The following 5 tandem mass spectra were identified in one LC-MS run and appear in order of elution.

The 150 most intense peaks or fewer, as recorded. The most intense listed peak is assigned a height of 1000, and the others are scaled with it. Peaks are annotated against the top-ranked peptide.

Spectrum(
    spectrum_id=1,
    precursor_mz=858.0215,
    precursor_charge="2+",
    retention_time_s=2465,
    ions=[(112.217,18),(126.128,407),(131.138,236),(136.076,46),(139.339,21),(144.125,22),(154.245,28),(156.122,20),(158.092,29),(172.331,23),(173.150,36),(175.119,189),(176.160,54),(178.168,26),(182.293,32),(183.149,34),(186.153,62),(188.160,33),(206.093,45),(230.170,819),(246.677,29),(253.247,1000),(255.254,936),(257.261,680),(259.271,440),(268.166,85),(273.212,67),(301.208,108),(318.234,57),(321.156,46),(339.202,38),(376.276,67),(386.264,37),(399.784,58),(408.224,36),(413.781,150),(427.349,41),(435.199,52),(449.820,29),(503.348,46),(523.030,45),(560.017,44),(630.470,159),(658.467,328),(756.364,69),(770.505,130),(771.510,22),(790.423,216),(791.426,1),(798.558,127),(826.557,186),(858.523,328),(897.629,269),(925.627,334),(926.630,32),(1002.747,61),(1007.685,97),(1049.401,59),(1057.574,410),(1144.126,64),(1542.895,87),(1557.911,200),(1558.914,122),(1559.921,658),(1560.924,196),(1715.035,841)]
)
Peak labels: y1 +R at 175.119 | y7 at 790.423 | y10 +PAV at 1057.574 | b1 +(+229.16)-A at 301.208 | b2 +K(+229.16) at 658.467 | b4 +PA at 826.557 | b5 +V at 925.627 | y1-NH3 at 158.092 | y2-NH3 at 321.156 | y3-NH3 at 435.199 | a1 at 273.212 | a2 at 630.470 | a4 at 798.558 | a5 at 897.629 | parent at 1715.035 | PAV internal at 268.166 | PLGA internal at 339.202 | imm(Y) at 136.076 | intact tag at 230.170 | reporter at 126.128 | reporter at 131.138 | y7+i at 791.426 | b5+i at 926.630
Proposed peptides:
* (+229.16)-AK(+229.16)PAVPLGANYR [0.90]
Mods: a TMT 6/10/11-plex tag on the N-terminus and a TMT 6/10/11-plex tag on K2; Formula: C73[13C]8H133N19[15N]2O19; Precursor error: -0.7 ppm

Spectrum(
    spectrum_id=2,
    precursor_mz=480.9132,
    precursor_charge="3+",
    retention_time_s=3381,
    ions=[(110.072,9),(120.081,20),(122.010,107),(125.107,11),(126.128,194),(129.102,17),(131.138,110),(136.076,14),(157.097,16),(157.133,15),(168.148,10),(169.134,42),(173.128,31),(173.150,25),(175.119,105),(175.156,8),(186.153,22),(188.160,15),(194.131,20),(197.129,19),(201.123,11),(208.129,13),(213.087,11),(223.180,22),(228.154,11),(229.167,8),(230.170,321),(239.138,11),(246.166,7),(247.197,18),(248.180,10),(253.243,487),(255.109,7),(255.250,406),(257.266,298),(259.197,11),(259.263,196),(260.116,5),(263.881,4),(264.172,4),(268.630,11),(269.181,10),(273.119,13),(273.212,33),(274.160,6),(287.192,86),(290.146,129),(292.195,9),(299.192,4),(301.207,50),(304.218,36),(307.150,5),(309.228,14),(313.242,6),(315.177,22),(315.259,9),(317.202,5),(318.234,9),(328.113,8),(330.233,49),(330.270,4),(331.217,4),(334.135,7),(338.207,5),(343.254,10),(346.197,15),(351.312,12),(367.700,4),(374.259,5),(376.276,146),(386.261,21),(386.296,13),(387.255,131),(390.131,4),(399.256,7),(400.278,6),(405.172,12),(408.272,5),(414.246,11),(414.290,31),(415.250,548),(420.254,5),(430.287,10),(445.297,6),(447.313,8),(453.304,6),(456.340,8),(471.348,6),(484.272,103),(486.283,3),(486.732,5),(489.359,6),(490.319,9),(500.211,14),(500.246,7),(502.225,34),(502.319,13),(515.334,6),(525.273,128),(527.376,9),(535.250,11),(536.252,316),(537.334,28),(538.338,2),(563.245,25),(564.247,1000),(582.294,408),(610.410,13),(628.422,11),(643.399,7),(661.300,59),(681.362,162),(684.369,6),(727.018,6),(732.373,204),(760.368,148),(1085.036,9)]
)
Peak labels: y1 +K[+229.1629] at 376.276 | y2 +C[+45.9877] at 525.273 | y3 +G at 582.294 | y4 +V at 681.362 | b1 +[+229.1629]-G at 287.192 | b2 +Q at 415.250 | b3 +C[+45.9877] at 564.247 | b4 +P at 661.300 | b5 +V at 760.368 | a1 at 259.197 | a2 at 387.255 | a3 at 536.252 | a5 at 732.373 | VG-CO internal at 129.102 | VG internal at 157.097 | PV-CO internal at 169.134 | PV internal at 197.129 | intact tag at 230.170 | reporter at 126.128 | reporter at 131.138
Proposed peptides:
* [+229.1629]-GQC[+45.9877]PVVGC[+45.9877]K[+229.1629] [0.90]
Taxon: Pisum sativum

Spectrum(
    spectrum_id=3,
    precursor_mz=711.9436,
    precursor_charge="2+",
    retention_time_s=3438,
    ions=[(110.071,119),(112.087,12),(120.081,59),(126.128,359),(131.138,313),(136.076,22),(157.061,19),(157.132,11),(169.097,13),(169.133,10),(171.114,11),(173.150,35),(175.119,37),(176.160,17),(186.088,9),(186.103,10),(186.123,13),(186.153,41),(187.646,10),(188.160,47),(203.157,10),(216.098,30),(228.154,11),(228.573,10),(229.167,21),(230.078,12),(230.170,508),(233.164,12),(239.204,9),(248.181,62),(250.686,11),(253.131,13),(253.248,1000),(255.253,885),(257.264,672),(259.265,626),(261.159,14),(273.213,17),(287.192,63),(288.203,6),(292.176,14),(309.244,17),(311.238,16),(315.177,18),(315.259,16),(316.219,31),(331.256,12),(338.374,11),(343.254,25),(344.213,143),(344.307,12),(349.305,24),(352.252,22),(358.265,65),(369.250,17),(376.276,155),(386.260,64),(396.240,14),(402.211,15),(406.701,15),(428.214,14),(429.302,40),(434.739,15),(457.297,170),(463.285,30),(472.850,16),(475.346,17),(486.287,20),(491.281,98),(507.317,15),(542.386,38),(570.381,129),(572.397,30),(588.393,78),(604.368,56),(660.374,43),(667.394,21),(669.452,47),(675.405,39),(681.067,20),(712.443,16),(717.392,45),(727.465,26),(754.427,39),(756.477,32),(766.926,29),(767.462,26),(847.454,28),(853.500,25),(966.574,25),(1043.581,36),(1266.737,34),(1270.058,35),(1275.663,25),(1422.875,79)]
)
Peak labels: y1 +K(+229.16) at 376.276 | y4 +GFS at 667.394 | y5 +S at 754.427 | y6 +V at 853.500 | y7 +L at 966.574 | b1 +(+229.16)-G at 287.192 | b2 +V at 386.260 | b3 +A at 457.297 | b4 +L at 570.381 | b5 +V at 669.452 | b6 +S at 756.477 | a2 at 358.265 | a3 at 429.302 | a4 at 542.386 | parent at 1422.875 | imm(F) at 120.081 | intact tag at 230.170 | reporter at 126.128 | reporter at 131.138
Proposed peptides:
* (+229.16)-GVALVSGFSK(+229.16) [0.90]
Mods: a TMT 6/10/11-plex tag on the N-terminus and a TMT 6/10/11-plex tag on K10; Formula: C60[13C]8H113N13[15N]2O17; Precursor error: +5.5 ppm

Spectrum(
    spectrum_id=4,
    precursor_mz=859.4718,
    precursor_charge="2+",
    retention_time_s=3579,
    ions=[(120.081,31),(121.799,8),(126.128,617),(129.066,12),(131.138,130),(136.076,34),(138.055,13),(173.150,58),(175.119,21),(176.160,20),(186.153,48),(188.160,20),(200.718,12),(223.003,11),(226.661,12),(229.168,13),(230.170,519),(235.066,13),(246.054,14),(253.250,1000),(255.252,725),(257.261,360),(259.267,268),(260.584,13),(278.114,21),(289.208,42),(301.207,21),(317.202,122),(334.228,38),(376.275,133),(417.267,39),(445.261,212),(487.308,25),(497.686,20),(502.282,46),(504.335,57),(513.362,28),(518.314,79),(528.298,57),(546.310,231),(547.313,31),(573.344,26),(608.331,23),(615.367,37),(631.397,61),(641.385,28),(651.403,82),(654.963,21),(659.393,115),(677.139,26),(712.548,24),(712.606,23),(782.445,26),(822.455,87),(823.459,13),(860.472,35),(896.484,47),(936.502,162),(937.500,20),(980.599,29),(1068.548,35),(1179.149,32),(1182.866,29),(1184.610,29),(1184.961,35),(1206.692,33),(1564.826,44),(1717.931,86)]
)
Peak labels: y1 +K(+229.16) at 376.275 | y2 +Q at 504.335 | y3 +F at 651.403 | y4 +M at 782.445 | y5 +N at 896.484 | b1 +(+229.16)-S at 317.202 | b2 +Q at 445.261 | b3 +T at 546.310 | b4 +I at 659.393 | b5 +Y at 822.455 | b6 +N at 936.502 | y2-NH3 at 487.308 | b3-H2O at 528.298 | b4-H2O at 641.385 | a1 at 289.208 | a2 at 417.267 | a3 at 518.314 | a4 at 631.397 | parent at 1717.931 | imm(F) at 120.081 | imm(Y) at 136.076 | intact tag at 230.170 | reporter at 126.128 | reporter at 131.138 | b3+i at 547.313 | b5+i at 823.459 | b6+i at 937.500
Proposed peptides:
* (+229.16)-SQTIYNMFQK(+229.16) [0.99]
Mods: a TMT 6/10/11-plex tag on the N-terminus and a TMT 6/10/11-plex tag on K10; Formula: C72[13C]8H126N16[15N]2O21S; Precursor error: +0.9 ppm; Taxon: Pisum sativum

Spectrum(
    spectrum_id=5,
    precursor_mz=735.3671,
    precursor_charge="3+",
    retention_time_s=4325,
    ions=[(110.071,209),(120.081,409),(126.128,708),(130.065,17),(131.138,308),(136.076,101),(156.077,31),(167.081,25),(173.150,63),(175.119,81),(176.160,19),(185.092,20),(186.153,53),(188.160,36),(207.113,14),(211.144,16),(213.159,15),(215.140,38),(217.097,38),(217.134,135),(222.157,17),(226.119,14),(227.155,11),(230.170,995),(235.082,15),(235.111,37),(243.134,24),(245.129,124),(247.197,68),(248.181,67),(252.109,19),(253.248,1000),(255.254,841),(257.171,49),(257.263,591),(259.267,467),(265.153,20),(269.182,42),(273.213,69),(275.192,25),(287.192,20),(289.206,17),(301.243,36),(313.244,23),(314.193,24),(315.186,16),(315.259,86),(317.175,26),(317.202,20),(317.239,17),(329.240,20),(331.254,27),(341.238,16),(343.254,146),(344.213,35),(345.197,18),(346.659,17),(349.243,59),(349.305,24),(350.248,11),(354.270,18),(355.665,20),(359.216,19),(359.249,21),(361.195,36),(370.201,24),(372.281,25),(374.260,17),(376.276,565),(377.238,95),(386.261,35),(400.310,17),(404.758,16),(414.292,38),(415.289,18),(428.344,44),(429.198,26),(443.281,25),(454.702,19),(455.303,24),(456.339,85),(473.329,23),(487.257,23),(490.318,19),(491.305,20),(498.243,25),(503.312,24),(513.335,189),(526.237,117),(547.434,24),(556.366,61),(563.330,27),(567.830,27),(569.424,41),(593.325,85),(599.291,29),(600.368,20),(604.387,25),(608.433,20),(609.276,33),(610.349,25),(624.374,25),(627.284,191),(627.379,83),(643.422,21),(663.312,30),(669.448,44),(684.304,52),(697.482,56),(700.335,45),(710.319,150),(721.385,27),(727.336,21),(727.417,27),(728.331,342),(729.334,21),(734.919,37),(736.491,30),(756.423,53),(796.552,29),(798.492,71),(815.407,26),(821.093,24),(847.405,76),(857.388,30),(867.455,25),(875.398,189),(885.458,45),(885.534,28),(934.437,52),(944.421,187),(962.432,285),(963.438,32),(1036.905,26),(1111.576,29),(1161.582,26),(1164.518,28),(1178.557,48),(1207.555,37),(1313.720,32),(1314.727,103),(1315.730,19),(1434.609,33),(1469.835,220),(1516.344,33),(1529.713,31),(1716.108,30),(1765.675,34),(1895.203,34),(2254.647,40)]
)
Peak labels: y1 +K[+229.1629] at 376.276 | y2 +H at 513.335 | y2(2+) at 257.171 | y3 +N at 627.379 | y3(2+) at 314.193 | y4 +E at 756.423 | y5 +E at 885.458 | b1 +[+229.1629]-F at 377.238 | b2 +C[+45.9877] at 526.237 | b3 +T at 627.284 | b4 +T at 728.331 | b5 +F at 875.398 | b6 +S at 962.432 | y1-NH3 at 359.249 | y3-NH3 at 610.349 | y4-NH3(2+) at 370.201 | y5-H2O at 867.455 | b3-H2O at 609.276 | b4-H2O at 710.319 | b5-H2O at 857.388 | b6-H2O at 944.421 | a1 at 349.243 | a2 at 498.243 | a3 at 599.291 | a4 at 700.335 | a5 at 847.405 | a6 at 934.437 | PFLE internal at 487.257 | imm(H) at 110.071 | imm(F) at 120.081 | intact tag at 230.170 | reporter at 126.128 | reporter at 131.138 | a1+i at 350.248 | b4+i at 729.334 | b6+i at 963.438
Proposed peptides:
* [+229.1629]-FC[+45.9877]TTFSPFLEENHK[+229.1629] [0.90]
Taxon: Pisum sativum

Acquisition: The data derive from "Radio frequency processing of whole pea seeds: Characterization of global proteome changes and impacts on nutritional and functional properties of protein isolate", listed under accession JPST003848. Sample organism: Lathyrus oleraceus subsp. oleraceus. Digestion: trypsin. Mass spectrometer: Q Exactive.